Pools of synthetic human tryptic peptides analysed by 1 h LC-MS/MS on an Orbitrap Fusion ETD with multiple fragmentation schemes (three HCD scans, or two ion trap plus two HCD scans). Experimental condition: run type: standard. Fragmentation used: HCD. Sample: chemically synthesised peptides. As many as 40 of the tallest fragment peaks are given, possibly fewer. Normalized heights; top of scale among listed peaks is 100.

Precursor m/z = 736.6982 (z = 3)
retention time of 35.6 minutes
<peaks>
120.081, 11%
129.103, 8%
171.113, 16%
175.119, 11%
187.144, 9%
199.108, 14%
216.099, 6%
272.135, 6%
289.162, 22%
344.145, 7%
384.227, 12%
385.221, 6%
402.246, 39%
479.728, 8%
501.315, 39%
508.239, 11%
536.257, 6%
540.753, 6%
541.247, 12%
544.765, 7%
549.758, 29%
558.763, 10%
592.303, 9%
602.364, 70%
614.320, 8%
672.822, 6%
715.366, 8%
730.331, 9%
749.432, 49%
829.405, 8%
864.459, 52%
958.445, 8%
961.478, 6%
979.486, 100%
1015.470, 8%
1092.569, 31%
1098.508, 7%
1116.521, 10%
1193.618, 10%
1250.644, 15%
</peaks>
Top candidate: PTGKTETNEGTLDDFTVINR (confidence 99%)
Error: +1.0 ppm
Matched intensity: 92%
Cleavages seen: 16 of 19
Neutral mass: 2207.073 Da
Annotation: {"175.119": "y1", "289.162": "y2", "402.246": "y3", "501.315": "y4", "602.364": "y5", "749.432": "y6", "864.459": "y7", "979.486": "y8", "1092.569": "y9", "1193.618": "y10", "1250.644": "y11", "199.108": "b2", "384.227": "b4", "614.320": "b6", "715.366": "b7", "829.405": "b8", "958.445": "b9", "479.728": "b9(2+)", "1015.470": "b10", "508.239": "b10(2+)", "1116.521": "b11", "558.763": "b11(2+)", "672.822": "b13(2+)", "730.331": "b14(2+)", "272.135": "y2-NH3", "385.221": "y3-NH3", "961.478": "y8-H2O", "1098.508": "b11-H2O", "549.758": "b11-H2O(2+)", "171.113": "a2", "216.099": "int. TN", "344.145": "int. LDD", "120.081": "immonium F"}